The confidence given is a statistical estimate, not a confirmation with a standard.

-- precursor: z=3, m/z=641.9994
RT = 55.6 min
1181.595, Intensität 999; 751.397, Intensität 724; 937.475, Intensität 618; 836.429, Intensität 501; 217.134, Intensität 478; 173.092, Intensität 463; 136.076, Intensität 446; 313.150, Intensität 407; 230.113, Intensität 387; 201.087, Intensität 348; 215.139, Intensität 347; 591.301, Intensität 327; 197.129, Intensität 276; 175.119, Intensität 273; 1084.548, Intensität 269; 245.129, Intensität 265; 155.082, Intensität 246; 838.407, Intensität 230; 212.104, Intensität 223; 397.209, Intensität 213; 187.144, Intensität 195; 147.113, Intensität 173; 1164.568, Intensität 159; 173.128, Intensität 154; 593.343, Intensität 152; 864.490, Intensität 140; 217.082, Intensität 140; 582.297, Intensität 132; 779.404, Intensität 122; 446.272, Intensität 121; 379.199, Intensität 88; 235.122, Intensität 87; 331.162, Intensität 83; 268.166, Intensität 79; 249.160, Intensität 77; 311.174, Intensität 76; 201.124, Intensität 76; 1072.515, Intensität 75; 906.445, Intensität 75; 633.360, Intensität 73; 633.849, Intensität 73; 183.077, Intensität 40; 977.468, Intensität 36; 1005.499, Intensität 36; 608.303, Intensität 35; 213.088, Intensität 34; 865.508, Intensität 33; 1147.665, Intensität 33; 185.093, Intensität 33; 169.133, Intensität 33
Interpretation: EALTQTVPFTGGEFNGKK
ID confidence: 0.99
Could also be: -
Intensity explained: 71%
Cleavages seen: 9 of 17
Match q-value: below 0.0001
Residues whose order the peaks leave open: E1-A2, L3-V7, G12-E13, N15-K17
Fragment annotation: 147.113 is y1, 169.133 is internal VP-CO, 173.092 is a2, 173.128 is internal TV-CO, 183.077 is b2-H2O, 187.144 is internal LT-CO, 197.129 is internal VP, 201.087 is b2, 201.124 is internal TV, 212.104 is internal TQ-H2O, 215.139 is internal LT, 217.134 is internal PF-CO, 230.113 is internal TQ, 245.129 is internal PF, 313.150 is internal TQT-H2O, 331.162 is internal TQT, 397.209 is b4-H2O, 446.272 is y4, 582.297 is y11-H2O^2, 591.301 is y11^2, 593.343 is y5, 779.404 is y7, 836.429 is y8, 937.475 is y9, 1084.548 is y10, 1164.568 is y11-NH3, 1181.595 is y11

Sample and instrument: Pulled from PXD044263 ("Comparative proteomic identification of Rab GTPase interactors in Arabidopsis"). Taxon: Arabidopsis thaliana. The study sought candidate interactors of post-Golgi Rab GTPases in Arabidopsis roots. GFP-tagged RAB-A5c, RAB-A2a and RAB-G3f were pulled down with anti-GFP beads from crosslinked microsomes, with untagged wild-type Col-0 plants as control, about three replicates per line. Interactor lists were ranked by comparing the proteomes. Sample conditions: strain: Col-0; material: roots; treatment: naphthyl acetic acid; dose: 5 µM; time: 3 days after treatment (17 days growth); medium: 0.3x Murashige and Skoog, 1% sucrose, liquid; extract: anti-GFP co-immunoprecipitation of crosslinked microsomes. Proteins were proteolysed with trypsin. MS used: Q Exactive.